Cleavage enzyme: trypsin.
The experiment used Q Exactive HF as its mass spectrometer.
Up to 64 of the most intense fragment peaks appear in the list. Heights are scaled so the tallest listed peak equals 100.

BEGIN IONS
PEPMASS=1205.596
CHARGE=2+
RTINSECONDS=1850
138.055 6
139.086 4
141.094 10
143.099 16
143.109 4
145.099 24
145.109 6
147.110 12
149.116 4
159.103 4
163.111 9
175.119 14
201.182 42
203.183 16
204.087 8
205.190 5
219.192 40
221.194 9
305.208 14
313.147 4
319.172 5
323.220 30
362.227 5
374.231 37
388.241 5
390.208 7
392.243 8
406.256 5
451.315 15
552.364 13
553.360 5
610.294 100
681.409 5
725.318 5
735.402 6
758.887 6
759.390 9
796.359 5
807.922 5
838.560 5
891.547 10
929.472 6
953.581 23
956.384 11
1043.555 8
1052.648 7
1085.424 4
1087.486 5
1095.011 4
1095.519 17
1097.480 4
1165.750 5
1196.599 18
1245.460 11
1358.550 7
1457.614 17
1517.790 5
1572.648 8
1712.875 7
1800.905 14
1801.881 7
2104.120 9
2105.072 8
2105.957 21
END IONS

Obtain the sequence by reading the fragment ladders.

A neutral mass of 2409.177 Da follows from the precursor at m/z 1205.596 with charge 2+.

The y ions, taken from the C-terminus, build up from water plus a proton (19.018):
y1 175.119: +156.101 = R
y3 319.172: +144.053 = a gap that may be G + S (this step gives no order)
y4 390.208: +71.036 = A
y6 610.294: +220.086 = a gap that may be G + Y (this step gives no order)
y7 725.318: +115.024 = D
y8 796.359: +71.041 = A
y9 956.384: +160.025 = C(+57.02)
y10 1085.424: +129.040 = E
y11 1245.460: +160.036 = C(+57.02)
y12 1358.550: +113.090 = L/I
y13 1457.614: +99.064 = V
y14 1572.648: +115.034 = D
From the final y ion to the full peptide (MH+): 837.54 = a gap that may be K(+304.21) + T, after taking off the terminal +304.21 (this step gives no order)

We read the b series from the N-terminus, starting from a proton (1.007):
b1 406.256: +405.249 = T with the terminal +304.21
b2 838.560: +432.304 = K(+304.21)
b3 953.581: +115.021 = D
b4 1052.648: +99.067 = V
b5 1165.750: +113.102 = L/I
b(n) 1800.905: +635.155 = an unassigned stretch

Putting the steps together: (+304.21)-TK(+304.21)DVLC(+57.02)EC(+57.02)AD[220.086]A[144.053]R. This is not a full sequence. Leu and Ile weigh the same, so both are written L.

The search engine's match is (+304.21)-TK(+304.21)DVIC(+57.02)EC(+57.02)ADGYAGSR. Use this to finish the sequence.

GY accounts for the 220.086 gap (calc. 220.085).
GS accounts for the 144.053 gap (calc. 144.053).
Calculated mass 2409.188 Da; observed 2409.177 Da.

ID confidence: 99%
Interpreted peaks: 175.12 is y1, 319.17 is y3, 390.21 is y4, 610.29 is y6, 725.32 is y7, 796.36 is y8, 956.38 is y9, 1085.42 is y10, 1245.46 is y11, 1358.55 is y12, 1457.61 is y13, 1572.65 is y14, 406.26 is b1, 838.56 is b2, 953.58 is b3, 1052.65 is b4, 1165.75 is b5, 807.92 is b8^2, 1800.91 is b10, 929.47 is b11^2, 1196.60 is precursor-18^2